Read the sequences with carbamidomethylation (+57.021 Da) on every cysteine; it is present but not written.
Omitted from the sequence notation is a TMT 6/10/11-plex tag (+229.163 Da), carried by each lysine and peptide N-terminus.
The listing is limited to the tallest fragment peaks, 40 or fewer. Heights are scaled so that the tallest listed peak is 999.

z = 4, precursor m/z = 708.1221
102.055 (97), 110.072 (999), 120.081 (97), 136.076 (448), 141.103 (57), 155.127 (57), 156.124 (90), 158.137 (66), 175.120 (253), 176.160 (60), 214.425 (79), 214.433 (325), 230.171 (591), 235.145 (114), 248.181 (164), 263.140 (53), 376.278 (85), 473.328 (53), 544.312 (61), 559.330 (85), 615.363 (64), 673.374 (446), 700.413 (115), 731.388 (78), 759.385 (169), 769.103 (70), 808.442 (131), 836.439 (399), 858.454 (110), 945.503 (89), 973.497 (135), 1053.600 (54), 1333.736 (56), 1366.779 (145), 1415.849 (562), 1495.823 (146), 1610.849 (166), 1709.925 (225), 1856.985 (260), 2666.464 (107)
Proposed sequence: SLENYHFVDEHGKDQGINIR
Assignment confidence: 99%
Monoisotopic mass: 2828.4611 Da
Precursor error: -0.6 ppm
Backbone bonds with an ion: 11 of 19
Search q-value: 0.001
Protein's organism: Homo sapiens
Ions assigned:
102.055 97 immonium E
110.072 999 immonium H
120.081 97 immonium F
136.076 448 immonium Y
141.103 57 ?
155.127 57 ?
156.124 90 ?
158.137 66 ?
175.120 253 y(1)
176.160 60 ?
214.425 79 ?
214.433 325 ?
230.171 591 cleaved tag
235.145 114 ?
248.181 164 ?
263.140 53 ?
376.278 85 ?
473.328 53 ?
544.312 61 ?
559.330 85 b(3)
615.363 64 y(9) 2+
673.374 446 b(4)
700.413 115 y(6)
731.388 78 ?
759.385 169 ?
769.103 70 ?
808.442 131 a(5)
836.439 399 b(5)
858.454 110 ?
945.503 89 a(6)
973.497 135 b(6)
1053.600 54 ?
1333.736 56 ?
1366.779 145 y(10)
1415.849 562 ?
1495.823 146 y(11)
1610.849 166 y(12)
1709.925 225 y(13)
1856.985 260 y(14)
2666.464 107 ?

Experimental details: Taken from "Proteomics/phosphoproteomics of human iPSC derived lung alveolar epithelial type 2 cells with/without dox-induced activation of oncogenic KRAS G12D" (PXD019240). Sample species: Homo sapiens. Experimental condition: strain: iPSC line with NKX2-1 GFP and SFTPC tdTomato reporters; material: iPSC-derived alveolar epithelial type 2 cells; genotype: doxycycline-inducible KRAS G12D in AAVS1; extract: whole proteome; tmt mix: doxycycline vs vehicle. Digestion enzyme: trypsin. Analysis was carried out on Q Exactive HF-X. These are deconvoluted peaks, so an ion of higher charge, the precursor included, can appear at its 1+ m/z.